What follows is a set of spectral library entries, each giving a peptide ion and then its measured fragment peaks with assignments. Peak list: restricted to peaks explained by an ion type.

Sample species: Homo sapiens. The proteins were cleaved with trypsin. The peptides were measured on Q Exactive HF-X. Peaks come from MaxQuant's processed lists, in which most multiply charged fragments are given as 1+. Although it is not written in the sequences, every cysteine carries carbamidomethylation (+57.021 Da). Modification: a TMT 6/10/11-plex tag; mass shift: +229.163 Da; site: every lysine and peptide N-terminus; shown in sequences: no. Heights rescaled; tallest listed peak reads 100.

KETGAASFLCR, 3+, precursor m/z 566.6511
112.087  6 "imm R-NH3"
120.081  20 "imm F"
133.043  10 "imm C(cam)"
158.092  9 "y1-NH3"
175.119  37 "y1"
230.170  59 "intact tag"
294.218  4 "b1++"
318.123  15 "y2-NH3"
431.207  4 "y3-NH3"
559.433  8 "a1"
682.333  6 "y5"
688.475  11 "a2"
716.470  5 "b2"
789.522  7 "a3"
874.540  9 "b4"
881.427  7 "y8"
917.582  12 "a5"
945.578  14 "b5"
982.475  4 "y9"
1016.614  23 "b6"
1075.650  9 "a7"
1085.635  22 "b7-H2O"
1103.648  54 "b7"
1111.517  5 "y10"
1222.719  10 "a8"
1232.706  11 "b8-H2O"
1250.714  16 "b8"
1363.799  6 "b9"
1697.939  100 "p"
Confidence: 99%

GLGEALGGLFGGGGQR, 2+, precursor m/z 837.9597
101.071  2 "imm Q"
120.081  7 "imm F"
158.093  3 "y1-NH3"
175.119  12 "y1"
230.170  32 "intact tag"
259.197  3 "a1"
287.192  10 "b1"
372.281  7 "a2"
400.276  5 "b2"
457.298  3 "b3"
514.237  2 "y6-NH3"
531.265  2 "y6"
558.345  5 "a4"
586.341  13 "b4"
657.378  9 "b5"
678.333  2 "y7"
742.468  2 "a6"
770.463  6 "b6"
827.483  3 "b7"
848.438  2 "y9"
884.507  9 "b8"
905.460  9 "y10"
969.592  2 "a9"
997.590  7 "b9"
1018.545  4 "y11"
1089.581  9 "y12"
1144.657  2 "b10"
1275.642  9 "y14"
1388.727  2 "y15"
1674.915  100 "p"
Confidence: 99%

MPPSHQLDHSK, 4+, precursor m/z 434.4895
101.071  3 "imm Q"
110.071  100 "imm H"
207.088  3 "SH-H2O internal"
225.098  9 "SH internal"
230.170  32 "intact tag"
253.093  3 "DH internal"
266.125  6 "HQ internal"
282.145  3 "PPS internal"
333.215  10 "a1"
353.157  3 "SHQ internal"
358.199  5 "y4++"
361.211  68 "b1"
376.276  23 "y1"
445.297  3 "y2-H2O"
458.264  6 "b2"
463.308  44 "y2"
469.766  5 "y6-H2O++"
494.236  4 "HQLD internal"
582.356  7 "y3-H2O"
600.367  18 "y3"
614.354  5 "a4"
624.338  5 "b4-H2O"
642.349  18 "b4"
715.394  8 "y4"
751.413  6 "a5"
779.405  11 "b5"
828.478  8 "y5"
907.466  12 "b6"
939.511  11 "y6-NH3"
1093.595  7 "y7"
1118.552  5 "b8-NH3"
1135.577  12 "b8"
1162.614  3 "y8-H2O"
1180.628  3 "y8"
Confidence: 99%